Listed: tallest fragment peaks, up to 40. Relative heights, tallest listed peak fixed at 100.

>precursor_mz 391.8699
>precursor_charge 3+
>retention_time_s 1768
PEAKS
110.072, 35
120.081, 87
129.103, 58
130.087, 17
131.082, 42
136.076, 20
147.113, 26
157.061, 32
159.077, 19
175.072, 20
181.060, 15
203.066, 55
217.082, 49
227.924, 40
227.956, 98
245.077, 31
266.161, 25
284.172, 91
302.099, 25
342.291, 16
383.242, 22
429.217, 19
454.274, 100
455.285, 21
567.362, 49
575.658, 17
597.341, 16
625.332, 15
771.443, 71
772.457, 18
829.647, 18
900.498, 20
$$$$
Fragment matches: y1 147.113, y2 284.172, y3 383.242, y4 454.274, y5 567.362, y7 771.443, y8 900.498, b2 159.077, y1-H2O 129.103, y1-NH3 130.087, y2-H2O 266.161, a2 131.082, int. SD-CO 175.072, int. SD 203.066, int. DE-CO 217.082, int. DE 245.077, int. DEG 302.099, immonium H 110.072, immonium F 120.081
Sequence: ASDEGFLAVHK
Probability correct: 0.99
Alternative assignments: none in contention
Modified residues: none | Chemical formula: C52H80N14O17 | Intensity explained: 71% | Cleavages seen: 8 of 10 | Source protein: Bifunctional epoxide hydrolase 2 (GW7_07618, G5BY92) | Location: 411-421 | Measured neutral mass: 1172.588 Da | Order taken from the database: A1-S2, G5-F6

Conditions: The study covers Mus musculus and Heterocephalus glaber. Recorded for this sample: extract: in-gel tryptic digest. The digesting enzyme was trypsin. Run on Orbitrap Exploris 480, fragmented with HCD.